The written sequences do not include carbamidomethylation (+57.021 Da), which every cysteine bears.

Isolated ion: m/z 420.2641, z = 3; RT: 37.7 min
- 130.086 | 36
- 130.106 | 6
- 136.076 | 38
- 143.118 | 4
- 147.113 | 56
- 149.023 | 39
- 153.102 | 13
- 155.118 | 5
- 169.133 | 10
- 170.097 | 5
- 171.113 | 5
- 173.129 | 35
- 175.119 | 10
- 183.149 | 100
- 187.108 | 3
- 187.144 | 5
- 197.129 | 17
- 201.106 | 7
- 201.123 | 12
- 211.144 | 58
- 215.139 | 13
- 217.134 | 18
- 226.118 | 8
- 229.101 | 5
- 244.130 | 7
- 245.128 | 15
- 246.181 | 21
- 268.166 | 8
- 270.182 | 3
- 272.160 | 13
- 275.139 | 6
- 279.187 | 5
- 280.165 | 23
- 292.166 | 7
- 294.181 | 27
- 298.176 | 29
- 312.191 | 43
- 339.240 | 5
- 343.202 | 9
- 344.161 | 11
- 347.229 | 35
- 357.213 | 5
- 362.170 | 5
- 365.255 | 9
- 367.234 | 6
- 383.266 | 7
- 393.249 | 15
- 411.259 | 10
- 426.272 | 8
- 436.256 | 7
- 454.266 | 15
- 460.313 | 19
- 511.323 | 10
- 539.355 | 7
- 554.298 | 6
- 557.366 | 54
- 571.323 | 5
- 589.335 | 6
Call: YKPISIPITVK
Estimated probability: 99%
Molecular formula: C61H103N13O15
Monoisotopic mass: 1257.7697 Da
Explained intensity: 47%
Bond coverage: 7 of 10
From protein: Desmoglein 2 (DSG2, A0A3Q2ICB7)
Taxon: Equus caballus
Neutral mass: 1257.770 Da
Order taken from the database: Y1-K2, P3-S5
Peak annotations:
y1	147.113
y2	246.181
y3	347.229
y4	460.313
y5	557.366
y5²⁺	279.187
b2	292.166
b5	589.335
y1-NH3	130.086
y5-H2O	539.355
y5-H2O²⁺	270.182
b2-NH3	275.139
b5-H2O	571.323
b6-NH3²⁺	343.202
int(PIS-H2O)	280.165
int(PIT-H2O)	294.181
int(PIS)	298.176
int(PIT)	312.191
int(KPI)	339.240
int(PISI)	411.259
int(KPIS)	426.272
immonium Y	136.076

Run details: The specimen is from Equus caballus. Experimental condition: material: synovial fluid; health: osteoarthritis; extract: ProteoMiner low-abundance protein enrichment, on-bead tryptic digest. The proteins underwent trypsin digestion. Run on Q Exactive.